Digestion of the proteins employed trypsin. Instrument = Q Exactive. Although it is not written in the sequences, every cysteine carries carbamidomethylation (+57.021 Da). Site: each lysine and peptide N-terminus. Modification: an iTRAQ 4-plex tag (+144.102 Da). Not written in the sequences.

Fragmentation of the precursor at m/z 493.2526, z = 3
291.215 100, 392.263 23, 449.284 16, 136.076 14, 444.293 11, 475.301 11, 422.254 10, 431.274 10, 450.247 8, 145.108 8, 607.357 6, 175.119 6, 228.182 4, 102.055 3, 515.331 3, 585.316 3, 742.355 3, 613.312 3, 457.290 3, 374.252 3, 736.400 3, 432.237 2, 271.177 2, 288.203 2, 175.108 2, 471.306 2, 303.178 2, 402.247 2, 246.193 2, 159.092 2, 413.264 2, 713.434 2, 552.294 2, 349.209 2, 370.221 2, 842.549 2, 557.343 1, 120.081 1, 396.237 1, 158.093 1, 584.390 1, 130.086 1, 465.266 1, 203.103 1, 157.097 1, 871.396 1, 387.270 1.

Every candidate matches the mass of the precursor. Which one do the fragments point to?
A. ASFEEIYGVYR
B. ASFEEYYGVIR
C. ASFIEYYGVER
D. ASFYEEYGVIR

Option: D; peptide: ASFYEEYGVIR. The number of matched b and y ions is 3 for A, 8 for B, 3 for C and 11 for D.

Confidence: confident
Labelled peaks: immonium E (102.055) | immonium F (120.081) | immonium Y (136.076) | cleaved tag (145.108) | y1-NH3+ (158.093) | y1+ (175.119) | y2-NH3+ (271.177) | y2+ (288.203) | b2+ (303.178) | y3+ (387.270) | a3+ (422.254) | b3-H2O+ (432.237) | y4+ (444.293) | b3+ (450.247) | a4+ (585.316) | y5+ (607.357) | b4+ (613.312) | y6+ (736.400) | b5+ (742.355) | b6+ (871.396)